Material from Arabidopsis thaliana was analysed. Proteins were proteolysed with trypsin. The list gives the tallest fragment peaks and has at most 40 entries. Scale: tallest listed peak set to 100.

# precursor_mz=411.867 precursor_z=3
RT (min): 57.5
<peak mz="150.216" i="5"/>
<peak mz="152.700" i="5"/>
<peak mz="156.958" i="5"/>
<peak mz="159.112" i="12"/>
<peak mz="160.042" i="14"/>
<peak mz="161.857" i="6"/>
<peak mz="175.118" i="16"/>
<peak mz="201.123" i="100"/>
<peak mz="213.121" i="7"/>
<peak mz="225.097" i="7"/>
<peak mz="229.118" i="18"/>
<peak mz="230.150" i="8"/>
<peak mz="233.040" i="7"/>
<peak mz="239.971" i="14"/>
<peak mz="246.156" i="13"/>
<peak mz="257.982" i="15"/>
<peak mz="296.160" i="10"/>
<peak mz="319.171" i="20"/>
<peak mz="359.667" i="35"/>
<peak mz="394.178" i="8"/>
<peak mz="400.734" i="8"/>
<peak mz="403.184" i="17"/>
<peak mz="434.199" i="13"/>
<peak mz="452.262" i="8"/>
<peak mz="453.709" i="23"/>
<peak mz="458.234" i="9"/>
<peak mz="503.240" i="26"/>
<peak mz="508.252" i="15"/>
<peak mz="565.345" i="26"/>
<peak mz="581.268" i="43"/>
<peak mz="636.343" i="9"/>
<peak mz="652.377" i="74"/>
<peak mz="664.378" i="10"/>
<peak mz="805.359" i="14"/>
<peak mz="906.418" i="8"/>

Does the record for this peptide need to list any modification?
Negative.

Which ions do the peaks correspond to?
y1 +R at 175.118 | y3 +SG at 319.171 | y4 +D at 434.199 | y5 +F at 581.268 | y6++ +H at 359.667 | y7 +S at 805.359 | y7++ at 403.184 | y8 +T at 906.418 | y8++ at 453.709 | y9++ +V at 503.240 | b2 +DL at 229.118 | y7-H2O++ at 394.178 | a2 at 201.123 | int. SH at 225.097

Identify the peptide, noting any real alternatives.
DLVTSHFDSGR
Estimated probability: 0.99